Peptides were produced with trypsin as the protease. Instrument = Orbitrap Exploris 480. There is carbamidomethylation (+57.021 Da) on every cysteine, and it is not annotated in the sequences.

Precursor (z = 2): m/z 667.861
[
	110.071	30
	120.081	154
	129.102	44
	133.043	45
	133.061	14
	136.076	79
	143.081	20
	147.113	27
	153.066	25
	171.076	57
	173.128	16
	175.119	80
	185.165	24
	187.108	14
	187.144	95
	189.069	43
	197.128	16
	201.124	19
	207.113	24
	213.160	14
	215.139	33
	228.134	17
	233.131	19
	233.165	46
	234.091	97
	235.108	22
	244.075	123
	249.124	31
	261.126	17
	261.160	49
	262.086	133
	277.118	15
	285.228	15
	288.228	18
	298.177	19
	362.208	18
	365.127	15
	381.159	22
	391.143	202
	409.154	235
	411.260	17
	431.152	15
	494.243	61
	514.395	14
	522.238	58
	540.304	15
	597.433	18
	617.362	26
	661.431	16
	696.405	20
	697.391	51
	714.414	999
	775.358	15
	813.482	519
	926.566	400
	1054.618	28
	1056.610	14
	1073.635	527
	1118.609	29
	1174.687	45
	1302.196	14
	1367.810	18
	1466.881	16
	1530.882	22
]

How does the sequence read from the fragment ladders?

For precursor m/z 667.861 and charge 2+: neutral mass 1333.707 Da.

From the C-terminus, the y series, with water plus one proton (19.018) as its origin:
y1 175.119: +156.101 = R
y? 617.362: +442.243 = an unresolved gap
y? 714.414: +97.052 = P
y? 813.482: +99.068 = V
y? 926.566: +113.084 = L/I
y? 1073.635: +147.069 = F
y? 1174.687: +101.052 = T
From the last y ion to the whole peptide (MH+): 160.03 = C(+57.02)

b series, read from the N-terminus, starting from a proton (1.007):
b2 262.086: +261.079 = possibly C(+57.02) + T, or M(+15.99) + N
b3 409.154: +147.068 = F
b4 522.238: +113.084 = L/I

Result: CTFLVP[442.243]R, incomplete where a mass is shown. Read L as L or I.

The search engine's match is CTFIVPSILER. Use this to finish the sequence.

SILE accounts for the 442.243 gap (calc. 442.243).
Calculated mass 1333.706 Da; observed 1333.707 Da.

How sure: very strong, 99%
Assignments:
175.12	y1
617.36	y5
714.41	y6
813.48	y7
926.57	y8
1073.64	y9
1174.69	y10
262.09	b2
409.15	b3
522.24	b4
696.41	y6-H2O
697.39	y6-NH3
1056.61	y9-NH3
244.08	b2-H2O
391.14	b3-H2O
133.04	a1
234.09	a2
381.16	a3
494.24	a4
173.13	internal SI-CO
185.17	internal IV-CO
197.13	internal VP
201.12	internal SI
213.16	internal IV
233.17	internal FI-CO
249.12	internal TF
261.16	internal FI
298.18	internal PSI
362.21	internal TFI
411.26	internal PSIL
540.30	internal PSILE
120.08	Imm-F